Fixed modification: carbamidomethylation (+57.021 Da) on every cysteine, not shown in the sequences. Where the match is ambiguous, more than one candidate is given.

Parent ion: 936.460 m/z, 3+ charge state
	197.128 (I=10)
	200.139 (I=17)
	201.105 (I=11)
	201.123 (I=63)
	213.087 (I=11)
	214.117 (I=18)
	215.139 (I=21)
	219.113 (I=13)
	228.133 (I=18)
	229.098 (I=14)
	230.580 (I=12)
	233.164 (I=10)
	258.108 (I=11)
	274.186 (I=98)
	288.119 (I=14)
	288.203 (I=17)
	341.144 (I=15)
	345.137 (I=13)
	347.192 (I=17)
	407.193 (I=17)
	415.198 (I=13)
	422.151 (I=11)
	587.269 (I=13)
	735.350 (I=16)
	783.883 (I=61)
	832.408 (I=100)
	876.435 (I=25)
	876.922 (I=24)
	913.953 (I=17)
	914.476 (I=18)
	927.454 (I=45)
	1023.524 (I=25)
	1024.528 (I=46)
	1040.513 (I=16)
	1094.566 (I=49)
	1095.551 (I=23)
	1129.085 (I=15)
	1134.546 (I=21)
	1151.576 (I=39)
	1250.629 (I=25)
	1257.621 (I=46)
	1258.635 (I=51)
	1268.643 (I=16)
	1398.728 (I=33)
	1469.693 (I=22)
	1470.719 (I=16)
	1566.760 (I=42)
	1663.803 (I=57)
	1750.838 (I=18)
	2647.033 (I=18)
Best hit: SIVN[+0.9840]LDSPMVSPPPDYPGEFFKDVR, probability 60% or SIVNLDSPMVSPPPDYPGEFFKDVR selected as M+1, probability 25%
Either deamidation, or the instrument picked a heavier isotope.
Protein match: Protein strawberry notch homolog 1 (SBNO1, A3KN83); Position in protein: 1052-1076; Species: Homo sapiens; Precursor neutral mass: 2806.358 Da
Identified fragments, taking the likeliest candidate: 201.11 (int. PM-CO), 201.12 (b2), 213.09 (int. PD), 229.10 (int. PM), 274.19 (y2), 407.19 (int. PPPD), 415.20 (int. SPMV), 735.35 (y12^2), 783.88 (y13^2), 832.41 (y14^2), 1094.57 (y9), 1257.62 (y10), 1258.64 (y10+i), 1469.69 (y12), 1566.76 (y13), 1663.80 (y14), 1750.84 (y15)

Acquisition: This one is from Homo sapiens. Experimental condition: material: cultured cells; fraction: HILIC fraction 10. enzyme=trypsin. The technique used to fragment the peptides was HCD.